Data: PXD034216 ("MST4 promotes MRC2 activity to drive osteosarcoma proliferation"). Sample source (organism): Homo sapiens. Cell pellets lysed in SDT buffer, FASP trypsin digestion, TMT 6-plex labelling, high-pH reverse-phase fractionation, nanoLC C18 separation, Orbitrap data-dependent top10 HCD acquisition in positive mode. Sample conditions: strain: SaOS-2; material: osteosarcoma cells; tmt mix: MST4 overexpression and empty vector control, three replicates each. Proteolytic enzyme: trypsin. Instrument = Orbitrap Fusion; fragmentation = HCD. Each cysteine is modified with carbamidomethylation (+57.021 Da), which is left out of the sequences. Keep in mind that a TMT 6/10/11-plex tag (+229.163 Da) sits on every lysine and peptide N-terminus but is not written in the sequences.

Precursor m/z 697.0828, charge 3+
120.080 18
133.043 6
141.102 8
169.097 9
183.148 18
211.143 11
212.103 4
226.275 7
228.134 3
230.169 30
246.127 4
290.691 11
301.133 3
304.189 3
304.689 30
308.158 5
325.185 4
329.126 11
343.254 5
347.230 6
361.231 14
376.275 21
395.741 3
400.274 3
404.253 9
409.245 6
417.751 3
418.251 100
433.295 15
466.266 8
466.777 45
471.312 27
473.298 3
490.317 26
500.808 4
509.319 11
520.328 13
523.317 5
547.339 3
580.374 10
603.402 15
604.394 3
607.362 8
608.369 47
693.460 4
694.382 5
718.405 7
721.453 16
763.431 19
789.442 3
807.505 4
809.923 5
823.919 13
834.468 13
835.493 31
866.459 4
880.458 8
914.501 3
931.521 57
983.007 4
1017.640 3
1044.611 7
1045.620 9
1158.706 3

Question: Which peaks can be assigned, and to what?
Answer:
376.275  y1 +K
490.317  y2 +N
603.402  y3 +L
763.431  y4 +C
834.468  y5 +A
931.521  y6 +P
466.266  y6^2
1044.611  y7 +L
343.254  b1 +L
471.312  b2 +Q
608.369  b3 +H
304.689  b3^2
721.453  b4 +I
361.231  b4^2
835.493  b5 +N
418.251  b5^2
466.777  b6^2 +P
523.317  b7^2 +L
1158.706  b8 +L
914.501  y6-17
409.245  b5-18^2
580.374  a3
693.460  a4
807.505  a5
141.102  int. PA-28
169.097  int. PA
183.148  int. PL-28
211.143  int. PL
212.103  int. NP
228.134  int. IN
325.185  int. INP
329.126  int. PAC
133.043  C(cam) immonium
230.169  cleaved tag
1045.620  y7 M+1

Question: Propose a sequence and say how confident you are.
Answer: LQHINPLLPACLNK (prob. 0.99)

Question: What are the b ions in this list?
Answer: b1, b2, b3, b4, b5, b6, b7 and b8.

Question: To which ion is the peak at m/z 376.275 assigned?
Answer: For m/z 376.275, the assignment is y1: the last residue (K), charge 1+.